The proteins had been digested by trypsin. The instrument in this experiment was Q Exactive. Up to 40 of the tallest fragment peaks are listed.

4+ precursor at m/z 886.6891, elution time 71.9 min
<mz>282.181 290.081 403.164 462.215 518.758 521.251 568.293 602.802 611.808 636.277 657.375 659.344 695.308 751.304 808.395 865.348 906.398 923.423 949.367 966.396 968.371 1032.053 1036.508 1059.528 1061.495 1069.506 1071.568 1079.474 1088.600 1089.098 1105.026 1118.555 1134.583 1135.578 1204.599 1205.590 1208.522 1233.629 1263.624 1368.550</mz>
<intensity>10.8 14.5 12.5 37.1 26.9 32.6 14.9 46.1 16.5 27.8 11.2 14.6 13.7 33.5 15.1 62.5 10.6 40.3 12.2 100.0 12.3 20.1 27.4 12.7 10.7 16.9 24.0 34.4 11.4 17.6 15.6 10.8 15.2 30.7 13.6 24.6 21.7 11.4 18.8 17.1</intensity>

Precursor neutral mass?
Neutral mass: 3542.727 Da; formula: (m/z − 1.00728) × 4.

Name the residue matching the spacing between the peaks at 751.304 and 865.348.
gap=114.044; residue=asparagine (N); residue mass=114.043

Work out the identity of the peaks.
y5+ (521.25) | y6+ +D (636.28) | y7+ +D (751.30) | y8+ +N (865.35) | y9+ +T (966.40) | y10+ +L (1079.47) | y11+ +E (1208.52) | y12+ +C[+57.0215] (1368.55) | y20++ (1069.51) | y21++ +A (1105.03) | b7+ (695.31) | b8+ +I (808.40) | b9+ +D (923.42) | b9++ (462.22) | b10+ +L (1036.51) | b10++ (518.76) | b11+ +V (1135.58) | b11++ (568.29) | b12++ +S (611.81) | b21++ (1032.05) | b22++ +L (1088.60) | y9-NH3+ (949.37) | b9-NH3+ (906.40) | b11-NH3+ (1118.56) | b12-H2O+ (1204.60) | b12-NH3+ (1205.59) | b12-H2O++ (602.80) | b13-H2O++ (659.34) | int. C[+57.0215]E (290.08) | int. LC[+57.0215]E (403.16) | b22++ isotope (1089.10)

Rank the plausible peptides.
- QGHTEAAIDLVSLAGFKPAGVLC[+57.0215]ELTNDDGSMAR | 0.99